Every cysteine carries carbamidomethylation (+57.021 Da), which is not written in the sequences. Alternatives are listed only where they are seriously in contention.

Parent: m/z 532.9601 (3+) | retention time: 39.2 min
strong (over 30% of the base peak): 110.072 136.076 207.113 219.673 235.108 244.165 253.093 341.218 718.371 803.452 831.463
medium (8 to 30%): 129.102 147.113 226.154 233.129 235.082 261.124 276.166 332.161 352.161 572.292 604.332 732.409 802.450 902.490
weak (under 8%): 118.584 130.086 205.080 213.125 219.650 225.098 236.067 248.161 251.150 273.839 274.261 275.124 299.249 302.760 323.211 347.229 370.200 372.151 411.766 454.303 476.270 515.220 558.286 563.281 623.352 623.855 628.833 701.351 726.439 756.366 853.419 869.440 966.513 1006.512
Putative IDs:
#1 DHVYLQLHHLPPK [99%]
Chemical formula: C75H113N21O18; Monoisotopic mass: 1595.8572 Da; Matched intensity: 47%; Protein's organism: Drosophila melanogaster; Measured neutral mass: 1595.858 Da
Annotated peaks:
110.072  imm(H)
129.102  y1-H2O
130.086  y1-NH3
136.076  imm(Y)
147.113  y1
225.098  a2
226.154  y2-H2O
235.082  b2-H2O
244.165  y2
251.150  internal-LH
253.093  b2
275.124  internal-HH
341.218  y3
352.161  b3
454.303  y4
515.220  b4
563.281  b9-H2O^2
572.292  b9^2
623.352  y10^2
623.855  y10^2 M+1
628.833  b10^2
756.366  b6
1006.512  b8

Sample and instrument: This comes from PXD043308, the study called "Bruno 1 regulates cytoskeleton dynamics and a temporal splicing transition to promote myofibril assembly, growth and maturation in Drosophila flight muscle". The sample under study is from Drosophila melanogaster. The sample: material: flight muscle. Protease used: trypsin. The instrument was Q Exactive HF, and the fragmentation method was HCD.